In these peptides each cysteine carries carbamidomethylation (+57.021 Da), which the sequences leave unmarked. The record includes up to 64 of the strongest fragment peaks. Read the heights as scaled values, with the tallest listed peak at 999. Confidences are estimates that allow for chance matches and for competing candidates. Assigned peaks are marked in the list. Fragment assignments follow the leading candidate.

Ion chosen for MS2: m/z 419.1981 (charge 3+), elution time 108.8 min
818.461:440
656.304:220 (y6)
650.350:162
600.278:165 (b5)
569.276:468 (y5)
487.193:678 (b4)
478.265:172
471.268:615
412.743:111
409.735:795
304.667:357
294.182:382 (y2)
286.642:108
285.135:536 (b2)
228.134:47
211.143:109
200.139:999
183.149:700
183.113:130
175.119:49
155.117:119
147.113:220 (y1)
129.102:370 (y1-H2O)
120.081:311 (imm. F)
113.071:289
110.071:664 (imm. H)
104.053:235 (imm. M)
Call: FHSDISGSMFK (prob. 99%)
Chemical formula: C56H82N14O17S | Calculated mass: 1254.5703 Da | Mass error: +1.7 ppm | Explained intensity: 45% | Cleavages seen: 6 of 10 | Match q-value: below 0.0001 | Source protein: Glutamine synthetase (glnA, Q88CY3)

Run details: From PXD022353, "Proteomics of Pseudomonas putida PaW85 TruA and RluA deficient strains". The sample originates from Pseudomonas putida KT2440. Sample conditions: strain: PaW85 (KT2440 isogenic); material: whole cells; genotype: rluA deletion; medium: M9 glucose + casamino acids; time: mid-log phase. Enzyme: trypsin. Spectra from LTQ Orbitrap XL.